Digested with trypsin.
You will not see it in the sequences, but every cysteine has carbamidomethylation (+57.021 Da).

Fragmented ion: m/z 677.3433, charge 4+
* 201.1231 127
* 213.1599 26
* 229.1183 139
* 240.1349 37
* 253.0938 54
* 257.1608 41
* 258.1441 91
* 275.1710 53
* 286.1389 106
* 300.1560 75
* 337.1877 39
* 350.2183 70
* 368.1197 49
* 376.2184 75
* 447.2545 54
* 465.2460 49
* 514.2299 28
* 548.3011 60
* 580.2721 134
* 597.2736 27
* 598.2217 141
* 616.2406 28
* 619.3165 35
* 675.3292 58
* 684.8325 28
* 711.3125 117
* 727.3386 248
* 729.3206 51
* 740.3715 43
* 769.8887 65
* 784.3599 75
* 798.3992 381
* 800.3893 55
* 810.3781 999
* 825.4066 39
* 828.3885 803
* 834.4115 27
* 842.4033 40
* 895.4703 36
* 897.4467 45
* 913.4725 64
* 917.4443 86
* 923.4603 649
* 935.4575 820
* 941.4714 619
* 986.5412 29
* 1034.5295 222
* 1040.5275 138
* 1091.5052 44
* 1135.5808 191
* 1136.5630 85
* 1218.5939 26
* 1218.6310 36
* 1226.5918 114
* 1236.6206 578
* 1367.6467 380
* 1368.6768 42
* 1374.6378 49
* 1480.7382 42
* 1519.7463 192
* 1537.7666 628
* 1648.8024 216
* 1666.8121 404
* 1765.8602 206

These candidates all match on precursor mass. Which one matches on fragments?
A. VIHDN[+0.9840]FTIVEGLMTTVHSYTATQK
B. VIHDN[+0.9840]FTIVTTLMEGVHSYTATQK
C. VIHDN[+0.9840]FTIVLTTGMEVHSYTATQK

Best fit: A
Matching b and y ions: 23 for A, 17 for B and 17 for C.

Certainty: 0.99
Peak labels:
275.1710 y2
376.2184 y3
447.2545 y4
548.3011 y5
798.3992 y7
935.4575 y8
1034.5295 y9
1135.5808 y10
1236.6206 y11
1367.6467 y12
1480.7382 y13
1537.7666 y14
1666.8121 y15
1765.8602 y16
213.1599 b2
350.2183 b3
465.2460 b4
580.2721 b5
727.3386 b6
828.3885 b7
941.4714 b8
1040.5275 b9
1226.5918 b11
257.1608 y2-H2O
258.1441 y2-NH3
917.4443 y8-H2O
675.3292 y12-H2O 2+
1519.7463 y14-H2O
1648.8024 y15-H2O
810.3781 b7-H2O
923.4603 b8-H2O
800.3893 a7
913.4725 a8
201.1231 int. TV
229.1183 int. VE
253.0938 int. HD
286.1389 int. VEG
300.1560 int. EGL
368.1197 int. HDN[+0.9840]